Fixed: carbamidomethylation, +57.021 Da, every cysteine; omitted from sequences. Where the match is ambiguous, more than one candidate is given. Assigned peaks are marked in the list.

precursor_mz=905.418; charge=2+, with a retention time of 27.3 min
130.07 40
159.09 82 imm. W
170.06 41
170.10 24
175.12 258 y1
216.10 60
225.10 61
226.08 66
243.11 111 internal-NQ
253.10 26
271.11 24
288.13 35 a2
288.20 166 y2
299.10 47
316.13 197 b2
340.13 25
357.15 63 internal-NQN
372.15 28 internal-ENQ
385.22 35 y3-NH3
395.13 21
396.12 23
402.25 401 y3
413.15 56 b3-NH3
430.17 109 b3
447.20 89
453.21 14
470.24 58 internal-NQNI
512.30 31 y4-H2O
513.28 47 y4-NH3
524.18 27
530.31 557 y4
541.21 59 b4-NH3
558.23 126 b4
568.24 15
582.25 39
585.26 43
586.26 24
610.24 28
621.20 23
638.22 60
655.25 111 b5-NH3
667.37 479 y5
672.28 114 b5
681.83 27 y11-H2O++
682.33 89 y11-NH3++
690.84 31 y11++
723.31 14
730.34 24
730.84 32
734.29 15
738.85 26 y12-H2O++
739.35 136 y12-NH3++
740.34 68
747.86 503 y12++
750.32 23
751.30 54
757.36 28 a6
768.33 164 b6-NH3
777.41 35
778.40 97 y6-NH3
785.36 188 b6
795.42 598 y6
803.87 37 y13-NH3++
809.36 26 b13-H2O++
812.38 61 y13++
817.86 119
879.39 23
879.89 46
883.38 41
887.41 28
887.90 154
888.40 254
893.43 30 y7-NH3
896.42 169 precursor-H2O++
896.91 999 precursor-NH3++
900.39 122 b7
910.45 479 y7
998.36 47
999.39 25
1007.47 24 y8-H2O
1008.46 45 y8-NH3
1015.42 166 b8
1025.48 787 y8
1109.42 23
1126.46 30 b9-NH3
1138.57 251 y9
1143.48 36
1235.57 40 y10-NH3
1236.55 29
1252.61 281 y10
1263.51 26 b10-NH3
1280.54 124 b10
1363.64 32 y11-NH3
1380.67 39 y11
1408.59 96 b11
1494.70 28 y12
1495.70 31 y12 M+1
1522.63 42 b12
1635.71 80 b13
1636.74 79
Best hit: WENQNIDDQHQNLR
Confidence: confident, 99%
Chemical formula: C75H112N26O27
Calculated monoisotopic mass: 1808.8190 Da
Intensity explained: 82%
Bond coverage: 13 of 13
Order not fixed by the main ion series: none

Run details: Organism: Homo sapiens. Protease used: trypsin. Spectra were acquired by HCD fragmentation.